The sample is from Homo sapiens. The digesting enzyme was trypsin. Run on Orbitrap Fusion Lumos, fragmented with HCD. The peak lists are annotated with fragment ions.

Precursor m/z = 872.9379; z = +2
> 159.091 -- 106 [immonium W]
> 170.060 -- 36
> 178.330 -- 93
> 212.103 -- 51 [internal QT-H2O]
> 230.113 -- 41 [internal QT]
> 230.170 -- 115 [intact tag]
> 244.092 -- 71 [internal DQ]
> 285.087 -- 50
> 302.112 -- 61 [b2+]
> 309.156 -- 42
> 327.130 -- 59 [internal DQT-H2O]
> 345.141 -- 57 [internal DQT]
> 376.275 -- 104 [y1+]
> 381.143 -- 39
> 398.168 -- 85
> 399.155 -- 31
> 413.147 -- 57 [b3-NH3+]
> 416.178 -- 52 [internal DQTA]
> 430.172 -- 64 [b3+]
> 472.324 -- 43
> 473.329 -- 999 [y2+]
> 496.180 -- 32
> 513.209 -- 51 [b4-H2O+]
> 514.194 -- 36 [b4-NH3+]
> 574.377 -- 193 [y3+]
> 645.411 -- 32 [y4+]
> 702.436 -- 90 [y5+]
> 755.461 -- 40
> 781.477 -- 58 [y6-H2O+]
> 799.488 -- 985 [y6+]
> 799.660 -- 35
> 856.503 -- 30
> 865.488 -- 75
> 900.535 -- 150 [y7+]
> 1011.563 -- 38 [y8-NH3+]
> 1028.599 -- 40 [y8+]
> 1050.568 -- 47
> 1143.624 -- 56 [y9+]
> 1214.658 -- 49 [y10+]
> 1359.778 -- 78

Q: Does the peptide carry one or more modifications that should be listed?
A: Yes. On the peptide: a TMT 6/10/11-plex tag on K14.

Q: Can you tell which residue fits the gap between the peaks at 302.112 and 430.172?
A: Taking the difference yields 128.060, in agreement with glutamine (Q), residue mass 128.059.

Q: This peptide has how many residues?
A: Peptide length = 14 residues.

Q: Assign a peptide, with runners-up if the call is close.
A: WDQTADQTPGATPK(+229.16) - confident, 99%

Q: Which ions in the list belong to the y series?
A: y1, y2, y3, y4, y5, y6, y7, y8, y9 and y10.